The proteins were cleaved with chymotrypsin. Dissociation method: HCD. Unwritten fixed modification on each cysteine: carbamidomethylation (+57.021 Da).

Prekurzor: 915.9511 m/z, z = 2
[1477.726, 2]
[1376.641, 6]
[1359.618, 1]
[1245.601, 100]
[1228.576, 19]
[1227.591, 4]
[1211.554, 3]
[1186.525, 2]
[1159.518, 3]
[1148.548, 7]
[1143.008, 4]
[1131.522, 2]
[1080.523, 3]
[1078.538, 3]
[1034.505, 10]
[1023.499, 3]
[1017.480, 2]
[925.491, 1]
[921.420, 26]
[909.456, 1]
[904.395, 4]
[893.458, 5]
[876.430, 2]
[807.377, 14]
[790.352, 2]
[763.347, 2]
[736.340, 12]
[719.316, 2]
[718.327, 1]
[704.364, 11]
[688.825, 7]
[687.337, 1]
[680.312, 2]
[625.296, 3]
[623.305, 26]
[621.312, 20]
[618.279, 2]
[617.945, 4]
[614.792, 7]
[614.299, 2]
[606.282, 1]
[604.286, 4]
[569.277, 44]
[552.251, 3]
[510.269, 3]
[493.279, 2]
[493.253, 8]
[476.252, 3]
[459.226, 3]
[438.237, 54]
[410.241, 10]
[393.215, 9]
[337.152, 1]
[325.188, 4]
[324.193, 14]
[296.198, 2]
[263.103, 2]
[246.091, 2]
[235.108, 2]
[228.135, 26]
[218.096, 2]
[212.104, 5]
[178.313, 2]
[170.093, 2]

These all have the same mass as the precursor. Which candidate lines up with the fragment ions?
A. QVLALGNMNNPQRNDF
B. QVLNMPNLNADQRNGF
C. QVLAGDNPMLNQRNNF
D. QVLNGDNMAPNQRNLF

B, sequence QVLNMPNLNADQRNGF. How many b and y ions match? 1 for A, 13 for B, 1 for C and 4 for D.

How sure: very high
Ion assignments: 1245.60 y(11), 438.24 b(4)-NH3, 569.28 b(5)-NH3, 623.31 y(11)²⁺, 228.14 b(2), 921.42 y(8), 621.31 y(5), 1228.58 y(11)-NH3, 324.19 b(3)-NH3, 807.38 y(7), 736.34 y(6), 1034.51 y(9), 493.25 y(4), 688.83 y(12)²⁺, 614.79 y(11)-NH3²⁺, 1148.55 y(10), 1376.64 y(12), 893.46 b(8)-NH3, 212.10 int. PN, 904.40 y(8)-NH3, 325.19 int. PNL, 1227.59 y(11)-H2O, 604.29 y(5)-NH3, 625.30 int. PNLNAD, 510.27 int. PNLNA, 1078.54 b(10)-NH3, 680.31 y(12)-NH3²⁺, 218.10 int. NM-CO, 1477.73 b(13)-NH3, 1131.52 y(10)-NH3, 1017.48 y(9)-NH3, 246.09 int. NM, 614.30 y(11)-H2O²⁺, 719.32 y(6)-NH3, 790.35 y(7)-NH3, 1359.62 y(12)-NH3, 718.33 y(6)-H2O, 337.15 y(3)